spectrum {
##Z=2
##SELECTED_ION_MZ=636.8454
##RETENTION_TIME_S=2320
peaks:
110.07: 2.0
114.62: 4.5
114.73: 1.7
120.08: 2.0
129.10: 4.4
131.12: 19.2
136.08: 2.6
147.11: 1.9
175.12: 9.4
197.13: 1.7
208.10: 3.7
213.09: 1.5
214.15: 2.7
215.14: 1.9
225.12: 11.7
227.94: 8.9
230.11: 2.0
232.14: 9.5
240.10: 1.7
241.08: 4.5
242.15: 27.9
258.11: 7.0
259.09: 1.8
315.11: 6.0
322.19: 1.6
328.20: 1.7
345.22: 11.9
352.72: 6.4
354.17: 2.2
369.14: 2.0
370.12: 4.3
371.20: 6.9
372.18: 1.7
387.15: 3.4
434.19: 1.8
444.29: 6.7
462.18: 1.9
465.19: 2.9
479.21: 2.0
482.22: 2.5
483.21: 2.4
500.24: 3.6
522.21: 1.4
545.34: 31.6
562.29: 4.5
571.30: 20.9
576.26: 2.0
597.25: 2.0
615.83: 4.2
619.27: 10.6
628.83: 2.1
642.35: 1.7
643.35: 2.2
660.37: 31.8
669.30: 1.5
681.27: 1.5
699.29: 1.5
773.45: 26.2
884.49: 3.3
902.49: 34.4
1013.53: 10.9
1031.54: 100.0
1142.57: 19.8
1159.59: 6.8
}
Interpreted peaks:
175.12 → y1 +R
232.14 → y2 +G
345.22 → y3 +I
444.29 → y4 +V
545.34 → y5 +T
660.37 → y6 +D
773.45 → y7 +L
902.49 → y8 +E
1031.54 → y9 +E
1159.59 → y10 +Q
242.15 → b2 +IQ
371.20 → b3 +E
500.24 → b4 +E
328.20 → y3-NH3
642.35 → y6-H2O
884.49 → y8-H2O
1013.53 → y9-H2O
1142.57 → y10-NH3
571.30 → y10-H2O^2+
225.12 → b2-NH3
354.17 → b3-NH3
482.22 → b4-H2O
483.21 → b4-NH3
214.15 → a2
230.11 → internal QE-CO
240.10 → internal QE-H2O
241.08 → internal EE-H2O
258.11 → internal QE
259.09 → internal EE
369.14 → internal QEE-H2O
387.15 → internal QEE
Potential peptides:
#1 IQEELDTVIGR	secure, 99%
Elemental formula: C54H93N15O20
Theoretical neutral mass: 1271.6721 Da
Share of listed intensity explained: 78%
Measured neutral mass: 1271.676 Da

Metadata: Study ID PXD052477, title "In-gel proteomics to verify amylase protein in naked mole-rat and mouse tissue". Species listed for the study: Mus musculus and Heterocephalus glaber. Experimental condition: extract: in-gel tryptic digest. The protein sample was treated with trypsin for digestion. Measured on Orbitrap Exploris 480 (HCD).